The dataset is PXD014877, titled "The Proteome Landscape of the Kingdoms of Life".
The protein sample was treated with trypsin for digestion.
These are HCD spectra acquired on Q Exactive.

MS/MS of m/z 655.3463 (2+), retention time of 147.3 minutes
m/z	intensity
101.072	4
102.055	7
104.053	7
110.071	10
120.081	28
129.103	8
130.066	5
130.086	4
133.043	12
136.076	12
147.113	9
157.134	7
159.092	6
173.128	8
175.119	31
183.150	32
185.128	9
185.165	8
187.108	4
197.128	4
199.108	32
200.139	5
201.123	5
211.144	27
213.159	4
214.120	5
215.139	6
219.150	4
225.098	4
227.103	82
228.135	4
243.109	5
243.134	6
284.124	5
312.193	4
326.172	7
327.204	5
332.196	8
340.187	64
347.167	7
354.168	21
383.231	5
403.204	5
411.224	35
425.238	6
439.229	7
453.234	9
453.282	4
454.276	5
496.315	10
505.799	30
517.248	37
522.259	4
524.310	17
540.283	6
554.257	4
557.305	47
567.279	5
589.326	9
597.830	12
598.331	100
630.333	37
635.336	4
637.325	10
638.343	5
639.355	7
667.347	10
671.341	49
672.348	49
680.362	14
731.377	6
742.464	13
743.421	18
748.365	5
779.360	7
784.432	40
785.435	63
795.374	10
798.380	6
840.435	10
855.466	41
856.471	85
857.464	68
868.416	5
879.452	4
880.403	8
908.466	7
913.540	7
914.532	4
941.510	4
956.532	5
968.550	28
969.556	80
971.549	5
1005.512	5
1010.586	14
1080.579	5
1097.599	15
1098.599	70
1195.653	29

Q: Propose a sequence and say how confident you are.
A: [-17.0265]-QELVNLINNNR [99%]

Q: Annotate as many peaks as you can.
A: 175.119 = y_1, 403.204 = y_3, 517.248 = y_4, 630.333 = y_5, 743.421 = y_6, 857.464 = y_7, 956.532 = y_8, 354.168 = b_3, 453.234 = b_4, 567.279 = b_5, 680.362 = b_6, 840.435 = y_7-NH3, 326.172 = a_3, 425.238 = a_4, 101.072 = immonium Q, 102.055 = immonium E